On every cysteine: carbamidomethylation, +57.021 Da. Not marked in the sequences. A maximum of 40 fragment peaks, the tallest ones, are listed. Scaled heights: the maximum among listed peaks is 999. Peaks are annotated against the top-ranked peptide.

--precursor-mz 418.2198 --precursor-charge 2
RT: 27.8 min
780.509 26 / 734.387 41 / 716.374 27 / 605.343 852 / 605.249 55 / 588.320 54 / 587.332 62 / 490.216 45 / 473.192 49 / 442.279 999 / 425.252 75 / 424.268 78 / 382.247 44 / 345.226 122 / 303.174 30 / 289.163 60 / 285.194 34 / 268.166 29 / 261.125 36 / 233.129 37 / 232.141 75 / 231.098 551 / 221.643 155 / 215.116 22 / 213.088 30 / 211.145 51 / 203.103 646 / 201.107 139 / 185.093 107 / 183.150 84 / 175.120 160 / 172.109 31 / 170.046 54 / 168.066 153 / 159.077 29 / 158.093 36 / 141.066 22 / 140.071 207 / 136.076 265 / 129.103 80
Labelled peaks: 175.120 y(1), 232.141 y(2), 345.226 y(3), 442.279 y(4), 221.643 y(4)²⁺, 605.343 y(5), 303.174 y(5)²⁺, 734.387 y(6), 231.098 b(2), 158.093 y(1)-NH3, 215.116 y(2)-NH3, 424.268 y(4)-H2O, 425.252 y(4)-NH3, 588.320 y(5)-NH3, 716.374 y(6)-H2O, 213.088 b(2)-H2O, 203.103 a(2), 183.150 internal-PL-CO, 211.145 internal-PL, 233.129 internal-YP-CO, 261.125 internal-YP, 268.166 internal-PLG, 136.076 imm Y
Best match: TEYPLGR (99%)
Chemical formula: C37H58N10O12
Monoisotopic mass: 834.4236 Da
Mass error: +1.8 ppm
Backbone bonds with an ion: 6 of 6
Source protein: Protein-arginine deiminase type-1 (PADI1, Q9ULC6)
Residues: 423-429
Protein's organism: Homo sapiens
Precursor neutral mass: 834.425 Da
Order not shown by the fragments: none

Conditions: Species of origin: Homo sapiens. How were the ions fragmented? By HCD.